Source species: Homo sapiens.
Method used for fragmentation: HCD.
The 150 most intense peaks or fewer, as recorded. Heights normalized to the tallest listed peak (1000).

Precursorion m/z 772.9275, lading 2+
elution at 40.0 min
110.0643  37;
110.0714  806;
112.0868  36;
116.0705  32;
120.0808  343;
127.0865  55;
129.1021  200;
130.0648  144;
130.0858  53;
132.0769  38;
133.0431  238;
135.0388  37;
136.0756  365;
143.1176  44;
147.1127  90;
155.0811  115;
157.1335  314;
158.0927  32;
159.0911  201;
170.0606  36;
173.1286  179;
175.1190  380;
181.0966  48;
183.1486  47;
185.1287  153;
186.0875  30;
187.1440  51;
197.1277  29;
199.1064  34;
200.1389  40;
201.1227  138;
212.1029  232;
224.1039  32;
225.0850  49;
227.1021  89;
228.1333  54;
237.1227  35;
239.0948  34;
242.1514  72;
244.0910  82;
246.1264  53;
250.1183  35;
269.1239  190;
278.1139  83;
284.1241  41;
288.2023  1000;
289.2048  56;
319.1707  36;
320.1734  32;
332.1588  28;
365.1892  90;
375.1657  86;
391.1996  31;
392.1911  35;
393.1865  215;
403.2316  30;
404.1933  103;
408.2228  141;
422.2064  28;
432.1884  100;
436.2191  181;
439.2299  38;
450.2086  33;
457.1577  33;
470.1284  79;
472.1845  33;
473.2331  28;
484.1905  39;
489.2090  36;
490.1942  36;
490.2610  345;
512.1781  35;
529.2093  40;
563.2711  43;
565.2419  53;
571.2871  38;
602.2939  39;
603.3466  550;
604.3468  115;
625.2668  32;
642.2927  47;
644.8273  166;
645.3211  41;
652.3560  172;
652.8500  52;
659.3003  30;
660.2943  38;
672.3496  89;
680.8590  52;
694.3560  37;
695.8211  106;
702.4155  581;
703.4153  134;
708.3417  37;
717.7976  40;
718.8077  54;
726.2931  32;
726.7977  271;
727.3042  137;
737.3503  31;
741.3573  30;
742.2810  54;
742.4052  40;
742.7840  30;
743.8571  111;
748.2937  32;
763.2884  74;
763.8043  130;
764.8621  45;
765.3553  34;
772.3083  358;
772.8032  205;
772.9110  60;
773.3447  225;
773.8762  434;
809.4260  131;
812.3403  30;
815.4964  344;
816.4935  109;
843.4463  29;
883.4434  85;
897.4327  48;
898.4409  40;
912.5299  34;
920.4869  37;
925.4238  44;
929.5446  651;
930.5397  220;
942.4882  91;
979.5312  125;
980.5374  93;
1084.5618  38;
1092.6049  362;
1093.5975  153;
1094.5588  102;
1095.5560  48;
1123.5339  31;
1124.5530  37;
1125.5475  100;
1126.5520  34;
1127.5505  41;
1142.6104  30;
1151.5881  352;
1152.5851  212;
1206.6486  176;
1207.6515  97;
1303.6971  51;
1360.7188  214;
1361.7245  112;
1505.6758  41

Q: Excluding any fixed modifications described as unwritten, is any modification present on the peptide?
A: Modifications to report: none.

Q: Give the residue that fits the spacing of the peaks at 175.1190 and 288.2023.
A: The observed gap, 113.0833, agrees with the residue mass of leucine or isoleucine (L/I), 113.0841.

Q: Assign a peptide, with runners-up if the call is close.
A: ALGPNYNLVISDLR
Estimated confidence: 0.99
Close rivals: none close

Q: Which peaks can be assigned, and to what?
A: 112.0868 [imm R-NH3], 127.0865 [internal GP-CO], 136.0756 [imm Y], 155.0811 [internal GP], 157.1335 [a2], 158.0927 [y1-NH3], 173.1286 [internal IS-CO], 175.1190 [y1], 185.1287 [b2], 200.1389 [internal NL-CO], 201.1227 [internal IS], 212.1029 [internal PN], 228.1333 [internal NL], 242.1514 [b3], 250.1183 [internal NY-CO], 269.1239 [internal GPN], 278.1139 [internal NY], 288.2023 [y2], 289.2048 [y2 13C], 375.1657 [internal PNY], 391.1996 [internal YNL], 403.2316 [y3], 432.1884 [internal GPNY], 436.2191 [b5-NH3], 473.2331 [y4-NH3], 489.2090 [internal PNYN], 490.2610 [y4], 602.2939 [internal PNYNL], 603.3466 [y5], 604.3468 [y5 13C], 652.3560 [y11++], 672.3496 [y12-NH3++], 680.8590 [y12++], 702.4155 [y6], 703.4153 [y6 13C], 815.4964 [y7], 816.4935 [y7 13C], 843.4463 [b8], 912.5299 [y8-NH3], 929.5446 [y8], 930.5397 [y8 13C], 942.4882 [b9], 1092.6049 [y9], 1142.6104 [b11], 1206.6486 [y10], 1207.6515 [y10 13C], 1303.6971 [y11], 1360.7188 [y12], 1361.7245 [y12 13C]

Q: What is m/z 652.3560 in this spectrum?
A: The annotation at m/z 652.3560 is y11++, which stands for the last 11 residues (PNYNLVISDLR), charge 2+.

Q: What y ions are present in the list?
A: y1, y2, y3, y4, y5, y6, y7, y8, y9, y10, y11 and y12.